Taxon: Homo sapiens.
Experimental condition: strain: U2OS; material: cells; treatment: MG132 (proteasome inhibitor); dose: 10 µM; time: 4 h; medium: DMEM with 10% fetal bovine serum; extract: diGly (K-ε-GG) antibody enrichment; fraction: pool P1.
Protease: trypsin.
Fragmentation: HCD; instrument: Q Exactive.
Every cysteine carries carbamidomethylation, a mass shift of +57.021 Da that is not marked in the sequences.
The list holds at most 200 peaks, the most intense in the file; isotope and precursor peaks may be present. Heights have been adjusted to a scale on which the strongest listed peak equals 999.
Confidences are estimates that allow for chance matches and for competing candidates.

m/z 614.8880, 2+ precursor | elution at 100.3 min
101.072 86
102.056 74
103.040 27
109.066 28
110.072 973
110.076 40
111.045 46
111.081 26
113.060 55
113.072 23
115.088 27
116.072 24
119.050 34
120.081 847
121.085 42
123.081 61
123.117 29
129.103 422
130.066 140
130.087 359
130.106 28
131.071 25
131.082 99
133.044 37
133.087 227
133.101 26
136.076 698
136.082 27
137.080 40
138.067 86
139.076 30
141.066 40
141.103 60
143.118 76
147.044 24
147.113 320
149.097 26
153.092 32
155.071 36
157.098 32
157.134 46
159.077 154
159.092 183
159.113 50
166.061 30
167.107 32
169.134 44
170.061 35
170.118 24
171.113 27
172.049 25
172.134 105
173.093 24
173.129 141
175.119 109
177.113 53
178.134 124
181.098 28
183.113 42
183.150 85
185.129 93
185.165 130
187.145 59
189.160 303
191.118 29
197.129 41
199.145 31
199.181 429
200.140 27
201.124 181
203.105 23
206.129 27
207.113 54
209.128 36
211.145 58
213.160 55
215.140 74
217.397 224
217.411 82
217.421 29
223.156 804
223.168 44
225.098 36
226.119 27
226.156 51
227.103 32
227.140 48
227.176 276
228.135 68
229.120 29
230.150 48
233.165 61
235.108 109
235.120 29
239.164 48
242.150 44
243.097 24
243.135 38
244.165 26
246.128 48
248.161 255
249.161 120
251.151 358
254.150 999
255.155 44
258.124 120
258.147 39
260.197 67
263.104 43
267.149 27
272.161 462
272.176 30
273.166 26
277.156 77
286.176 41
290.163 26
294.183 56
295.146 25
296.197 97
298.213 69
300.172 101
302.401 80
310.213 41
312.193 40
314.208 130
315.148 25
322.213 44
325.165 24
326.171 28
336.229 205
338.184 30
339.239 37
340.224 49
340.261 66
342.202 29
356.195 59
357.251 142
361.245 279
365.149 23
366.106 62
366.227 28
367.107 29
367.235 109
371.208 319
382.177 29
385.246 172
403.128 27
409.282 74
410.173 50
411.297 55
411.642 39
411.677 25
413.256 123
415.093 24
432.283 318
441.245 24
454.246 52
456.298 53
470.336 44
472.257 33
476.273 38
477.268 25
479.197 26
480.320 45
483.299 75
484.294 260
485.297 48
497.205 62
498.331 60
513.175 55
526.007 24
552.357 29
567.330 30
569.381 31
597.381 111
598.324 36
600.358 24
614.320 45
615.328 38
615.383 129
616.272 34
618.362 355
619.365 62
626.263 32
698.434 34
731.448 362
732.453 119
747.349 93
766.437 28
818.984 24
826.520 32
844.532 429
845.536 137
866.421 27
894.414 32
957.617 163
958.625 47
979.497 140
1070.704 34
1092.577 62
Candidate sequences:
- ASLLLIWALTK, 0.99
Mods: none
Elemental formula: C60H101N13O14
Theoretical neutral mass: 1227.7591 Da
Precursor error: +1.9 ppm
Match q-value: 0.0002
Protein: Separin (ESPL1, Q14674)
Protein's organism: Homo sapiens
Measured neutral mass: 1227.761 Da
Fragment matches:
147.113  y1+
248.161  y2+
361.245  y3+
432.283  y4+
618.362  y5+
731.448  y6+
366.227  y6++
844.532  y7+
957.617  y8+
1070.704  y9+
159.077  b2+
272.161  b3+
385.246  b4+
498.331  b5+
129.103  y1-H2O+
130.087  y1-NH3+
230.150  y2-H2O+
600.358  y5-H2O+
826.520  y7-H2O+
141.066  b2-H2O+
254.150  b3-H2O+
367.235  b4-H2O+
480.320  b5-H2O+
131.082  a2+
244.165  a3+
357.251  a4+
470.336  a5+
286.176  int ALT
296.197  int SLL-H2O
314.208  int SLL
340.261  int LLL
371.208  int IWA
413.256  int LIW
472.257  int WALT
484.294  int LIWA
159.092  imm. W
130.106  y1-H2O+ isotope
255.155  b3-H2O+ isotope
273.166  b3+ isotope
485.297  int LIWA isotope
619.365  y5+ isotope
732.453  y6+ isotope
845.536  y7+ isotope
958.625  y8+ isotope